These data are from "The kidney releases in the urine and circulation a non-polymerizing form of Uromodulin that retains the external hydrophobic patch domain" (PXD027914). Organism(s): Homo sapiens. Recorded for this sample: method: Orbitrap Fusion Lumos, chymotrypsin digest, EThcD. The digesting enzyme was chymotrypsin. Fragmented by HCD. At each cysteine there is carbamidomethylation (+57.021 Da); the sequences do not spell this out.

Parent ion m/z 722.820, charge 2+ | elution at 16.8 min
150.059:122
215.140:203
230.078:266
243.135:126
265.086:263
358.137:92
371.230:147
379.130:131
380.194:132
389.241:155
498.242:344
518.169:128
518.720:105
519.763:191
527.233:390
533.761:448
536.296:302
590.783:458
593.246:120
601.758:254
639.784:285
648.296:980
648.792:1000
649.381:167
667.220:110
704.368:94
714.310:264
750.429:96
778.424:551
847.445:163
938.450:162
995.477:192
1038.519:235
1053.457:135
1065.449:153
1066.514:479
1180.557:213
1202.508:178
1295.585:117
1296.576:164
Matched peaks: 150.059: y1 +M; 265.086: y2 +D; 379.130: y3 +N; 667.220: y6 +CGA; 1065.449: y9 +RLE; 1202.508: y10 +H; 601.758: y10++; 243.135: b2 +LE; 380.194: b3 +H; 536.296: b4 +R; 649.381: b5 +L; 778.424: b6 +E; 938.450: b7 +C; 995.477: b8 +G; 498.242: b8++; 1066.514: b9 +A; 533.761: b9++; 1180.557: b10 +N; 590.783: b10++; 1295.585: b11 +D; 648.296: b11++; 593.246: y10-NH3++; 639.784: b11-NH3++; 215.140: a2; 750.429: a6; 1038.519: a9; 714.310: prec-NH3++; 230.078: internal-ND; 358.137: internal-GAND; 648.792: b11++ M+1
Shortlist:
1. LEHRLECGANDM, near certain, 99%
Formula: C57H93N19O21S2 | Backbone bonds with an ion: 10 of 11 | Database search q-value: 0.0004 | Source protein: Uromodulin (UMOD, P07911) | Protein's organism: Homo sapiens | Observed mass: 1443.625 Da | Order not shown by the fragments: L1-E2